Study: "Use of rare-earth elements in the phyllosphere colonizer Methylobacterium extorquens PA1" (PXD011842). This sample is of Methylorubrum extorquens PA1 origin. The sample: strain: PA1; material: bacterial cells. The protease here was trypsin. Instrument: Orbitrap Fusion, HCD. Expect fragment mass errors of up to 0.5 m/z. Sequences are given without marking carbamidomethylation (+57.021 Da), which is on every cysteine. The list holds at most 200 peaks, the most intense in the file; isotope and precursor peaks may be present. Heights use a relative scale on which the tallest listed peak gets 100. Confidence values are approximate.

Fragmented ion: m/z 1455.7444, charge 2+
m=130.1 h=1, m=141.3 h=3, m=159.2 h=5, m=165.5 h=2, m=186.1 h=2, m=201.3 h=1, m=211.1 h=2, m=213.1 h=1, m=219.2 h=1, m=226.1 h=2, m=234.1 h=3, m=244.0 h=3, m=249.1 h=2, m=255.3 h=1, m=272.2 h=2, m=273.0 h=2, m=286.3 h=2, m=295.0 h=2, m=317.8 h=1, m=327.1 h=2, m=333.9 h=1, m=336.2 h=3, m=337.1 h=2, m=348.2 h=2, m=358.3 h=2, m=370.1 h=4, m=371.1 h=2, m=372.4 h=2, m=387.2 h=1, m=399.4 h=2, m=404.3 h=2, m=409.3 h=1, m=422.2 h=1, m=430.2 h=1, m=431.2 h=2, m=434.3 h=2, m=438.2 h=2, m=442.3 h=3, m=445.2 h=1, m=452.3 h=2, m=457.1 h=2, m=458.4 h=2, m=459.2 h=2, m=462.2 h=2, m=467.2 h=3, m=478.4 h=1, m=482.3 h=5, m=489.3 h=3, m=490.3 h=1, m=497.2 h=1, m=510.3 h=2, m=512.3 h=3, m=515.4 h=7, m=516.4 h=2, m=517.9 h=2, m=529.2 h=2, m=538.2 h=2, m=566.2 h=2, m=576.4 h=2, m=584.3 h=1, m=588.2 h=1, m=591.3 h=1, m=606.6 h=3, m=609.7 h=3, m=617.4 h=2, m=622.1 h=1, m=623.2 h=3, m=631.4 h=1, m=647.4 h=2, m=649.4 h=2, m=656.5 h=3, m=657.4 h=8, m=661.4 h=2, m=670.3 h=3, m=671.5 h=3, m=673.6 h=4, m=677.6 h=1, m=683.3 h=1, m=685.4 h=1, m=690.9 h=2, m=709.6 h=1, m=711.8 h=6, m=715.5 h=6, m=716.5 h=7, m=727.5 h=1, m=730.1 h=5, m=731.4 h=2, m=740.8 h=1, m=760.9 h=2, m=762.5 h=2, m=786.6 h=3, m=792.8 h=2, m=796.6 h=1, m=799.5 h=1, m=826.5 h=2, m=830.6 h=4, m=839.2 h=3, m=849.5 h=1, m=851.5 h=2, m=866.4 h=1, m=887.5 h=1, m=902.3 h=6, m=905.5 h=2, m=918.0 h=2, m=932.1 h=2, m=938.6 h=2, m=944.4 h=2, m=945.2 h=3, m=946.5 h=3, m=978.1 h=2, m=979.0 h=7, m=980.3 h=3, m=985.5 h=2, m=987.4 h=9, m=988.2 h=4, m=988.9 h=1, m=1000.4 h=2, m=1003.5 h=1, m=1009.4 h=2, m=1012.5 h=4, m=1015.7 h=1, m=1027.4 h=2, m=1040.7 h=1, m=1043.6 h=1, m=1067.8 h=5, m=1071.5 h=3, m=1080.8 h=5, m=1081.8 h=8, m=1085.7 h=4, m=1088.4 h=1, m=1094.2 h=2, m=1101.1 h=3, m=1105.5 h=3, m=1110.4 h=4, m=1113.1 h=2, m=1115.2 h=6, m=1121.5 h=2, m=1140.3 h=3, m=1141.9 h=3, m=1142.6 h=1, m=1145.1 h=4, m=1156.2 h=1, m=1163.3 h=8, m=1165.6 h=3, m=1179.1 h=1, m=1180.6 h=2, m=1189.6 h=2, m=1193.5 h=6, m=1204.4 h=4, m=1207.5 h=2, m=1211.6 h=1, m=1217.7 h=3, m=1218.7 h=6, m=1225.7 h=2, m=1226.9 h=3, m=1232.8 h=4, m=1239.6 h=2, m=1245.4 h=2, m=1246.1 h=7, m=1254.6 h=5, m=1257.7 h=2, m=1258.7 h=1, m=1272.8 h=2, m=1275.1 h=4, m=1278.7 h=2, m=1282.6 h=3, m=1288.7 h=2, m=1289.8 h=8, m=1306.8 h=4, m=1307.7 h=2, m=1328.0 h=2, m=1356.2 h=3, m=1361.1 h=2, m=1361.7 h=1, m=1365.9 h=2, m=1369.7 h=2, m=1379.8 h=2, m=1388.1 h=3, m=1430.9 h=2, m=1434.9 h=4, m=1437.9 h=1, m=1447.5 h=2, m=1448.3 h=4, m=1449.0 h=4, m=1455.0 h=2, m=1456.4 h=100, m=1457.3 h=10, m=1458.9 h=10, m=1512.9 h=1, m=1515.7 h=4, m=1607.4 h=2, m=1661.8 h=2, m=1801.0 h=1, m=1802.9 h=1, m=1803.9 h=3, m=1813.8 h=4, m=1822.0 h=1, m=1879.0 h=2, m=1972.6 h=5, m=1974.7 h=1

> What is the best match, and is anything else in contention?
ASVMSFTVDGLTNEAVAHHLDSLGIAVR, confident

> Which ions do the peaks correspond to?
458.4 y_4, 515.4 y_5, 715.5 y_7, 830.6 y_8, 1080.8 y_10, 1217.7 y_11, 1288.7 y_12, 1458.9 y_14, 730.1 y_14^2, 902.3 y_17^2, 987.4 y_19^2, 1094.2 y_21^2, 159.2 b_2, 938.6 b_9, 516.4 y_5+i

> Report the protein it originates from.
cysteine desulfurase (KEC54_06695, A0AAX3WM19), residues 602 to 629; it is shared, with other genes numbering 1.

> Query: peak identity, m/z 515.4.
Assignment for m/z 515.4: y_5, i.e. the last 5 residues (GIAVR), charge 1+.